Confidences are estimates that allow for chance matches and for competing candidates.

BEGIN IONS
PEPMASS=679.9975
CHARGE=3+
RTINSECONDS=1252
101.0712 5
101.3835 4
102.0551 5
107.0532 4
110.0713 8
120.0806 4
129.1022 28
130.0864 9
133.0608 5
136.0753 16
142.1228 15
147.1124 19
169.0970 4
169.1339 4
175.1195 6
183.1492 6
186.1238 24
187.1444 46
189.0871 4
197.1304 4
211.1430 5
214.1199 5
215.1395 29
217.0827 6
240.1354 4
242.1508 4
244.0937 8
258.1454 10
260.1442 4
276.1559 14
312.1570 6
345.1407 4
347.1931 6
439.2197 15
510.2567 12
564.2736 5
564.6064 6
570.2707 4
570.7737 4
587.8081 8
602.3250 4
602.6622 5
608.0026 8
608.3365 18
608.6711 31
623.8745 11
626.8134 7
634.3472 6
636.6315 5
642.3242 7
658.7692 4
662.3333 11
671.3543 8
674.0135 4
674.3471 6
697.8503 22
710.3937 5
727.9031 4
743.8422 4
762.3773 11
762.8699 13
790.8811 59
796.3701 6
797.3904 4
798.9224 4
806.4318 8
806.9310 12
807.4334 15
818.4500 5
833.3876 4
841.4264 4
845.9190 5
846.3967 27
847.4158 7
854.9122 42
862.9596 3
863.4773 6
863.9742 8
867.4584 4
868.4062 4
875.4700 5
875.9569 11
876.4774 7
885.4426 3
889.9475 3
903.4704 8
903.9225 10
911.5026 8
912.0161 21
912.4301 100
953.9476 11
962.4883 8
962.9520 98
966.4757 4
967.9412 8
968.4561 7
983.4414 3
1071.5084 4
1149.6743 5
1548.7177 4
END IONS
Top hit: ITDQGEAALRDQTEAYEK, probability 99%
Modifications: none
Elemental formula: C85H136N24O34
Matched intensity: 57%
Bond coverage: 15 of 17
Protein match: Uncharacterized protein (Amuc_0919, B2UQL6)
Protein positions: 198-215
Organism: Akkermansia muciniphila
Peaks accounted for: 101.07 (imm. Q), 102.06 (imm. E), 129.10 (y1-H2O), 130.09 (y1-NH3), 136.08 (imm. Y), 147.11 (y1), 187.14 (a2), 189.09 (internal TD-CO), 197.13 (b2-H2O), 215.14 (b2), 217.08 (internal TD), 244.09 (internal DQ), 258.15 (y2-H2O), 276.16 (y2), 312.16 (b3-H2O), 345.14 (internal TDQ), 439.22 (y3), 510.26 (y4), 570.27 (y9 2+), 570.77 (y9 2+ isotope), 626.81 (y10 2+), 662.33 (y11 2+), 697.85 (y12 2+), 762.38 (y13 2+), 790.88 (y14 2+), 846.40 (y15-NH3 2+), 854.91 (y15 2+), 868.41 (y7), 912.43 (y16 2+), 953.95 (y17-H2O 2+), 962.95 (y17 2+), 983.44 (y8)

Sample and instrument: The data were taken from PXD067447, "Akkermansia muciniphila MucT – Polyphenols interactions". The material is from Akkermansia muciniphila ATCC BAA-835. The sample: strain: MucT (ATCC BAA-835); material: cells; medium: basal medium; treatment: vehicle control; time: 12 h. Enzyme used for proteolysis: trypsin. Fragmentation was carried out by HCD, with Orbitrap Exploris 480 as the instrument.